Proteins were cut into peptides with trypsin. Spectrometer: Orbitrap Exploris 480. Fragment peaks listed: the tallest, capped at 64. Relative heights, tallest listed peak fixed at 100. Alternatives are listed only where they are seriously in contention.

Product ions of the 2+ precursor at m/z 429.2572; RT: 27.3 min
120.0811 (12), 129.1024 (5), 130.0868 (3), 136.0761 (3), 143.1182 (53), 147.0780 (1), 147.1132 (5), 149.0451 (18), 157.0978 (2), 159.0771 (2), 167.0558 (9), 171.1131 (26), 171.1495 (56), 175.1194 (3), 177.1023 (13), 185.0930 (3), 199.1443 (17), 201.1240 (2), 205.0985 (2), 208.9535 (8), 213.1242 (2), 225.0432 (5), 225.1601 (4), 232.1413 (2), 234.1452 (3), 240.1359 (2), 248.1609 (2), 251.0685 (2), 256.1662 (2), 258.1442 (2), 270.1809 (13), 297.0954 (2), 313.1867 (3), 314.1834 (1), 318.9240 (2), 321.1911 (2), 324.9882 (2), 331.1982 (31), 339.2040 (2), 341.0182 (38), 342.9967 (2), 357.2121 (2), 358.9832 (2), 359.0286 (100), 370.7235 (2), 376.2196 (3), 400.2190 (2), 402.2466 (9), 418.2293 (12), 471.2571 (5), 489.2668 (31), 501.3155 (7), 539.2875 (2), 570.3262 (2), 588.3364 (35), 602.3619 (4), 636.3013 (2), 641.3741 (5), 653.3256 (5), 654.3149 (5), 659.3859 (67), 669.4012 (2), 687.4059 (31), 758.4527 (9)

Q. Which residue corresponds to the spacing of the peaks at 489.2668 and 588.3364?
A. The separation is 99.0696, consistent with valine (V) at residue mass 99.0684.

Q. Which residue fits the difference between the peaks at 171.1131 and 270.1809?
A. The residue matching the gap of 99.0678 is valine (V), residue mass 99.0684.

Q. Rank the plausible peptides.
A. GIVVASPSK, confident

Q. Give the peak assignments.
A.
129.1024	y1-H2O
130.0868	y1-NH3
143.1182	a2
147.1132	y1
171.1131	b2
234.1452	y2
240.1359	VAS-H2O internal
258.1442	VAS internal
270.1809	b3
313.1867	y3-H2O
331.1982	y3
357.2121	VVAS internal
400.2190	y4-H2O
418.2293	y4
471.2571	y5-H2O
489.2668	y5
570.3262	y6-H2O
588.3364	y6
687.4059	y7

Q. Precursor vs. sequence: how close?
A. The deviation from the calculated m/z of 429.2582 is -2.3 ppm.

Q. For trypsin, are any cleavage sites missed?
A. It has none.

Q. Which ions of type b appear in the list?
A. b2 and b3.

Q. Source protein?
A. glucan 1,4-alpha-glucosidase (AO090003000321, Q2ULP9, Aspergillus oryzae), residues 62 to 70.